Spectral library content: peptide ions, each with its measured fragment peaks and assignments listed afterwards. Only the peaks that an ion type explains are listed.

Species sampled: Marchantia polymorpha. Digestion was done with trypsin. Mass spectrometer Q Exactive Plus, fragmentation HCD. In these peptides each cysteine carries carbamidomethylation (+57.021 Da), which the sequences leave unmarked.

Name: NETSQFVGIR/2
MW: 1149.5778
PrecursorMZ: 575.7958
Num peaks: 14
101.071 17 imm(Q)
102.055 18 imm(E)
120.081 52 imm(F)
175.119 30 y1
216.097 45 a2
226.081 20 b2-H2O
244.092 37 b2
345.138 8 b3
345.223 33 y3
444.291 20 y4
591.359 26 y5
719.413 15 y6
806.452 52 y7
907.496 100 y8
Conf.: secure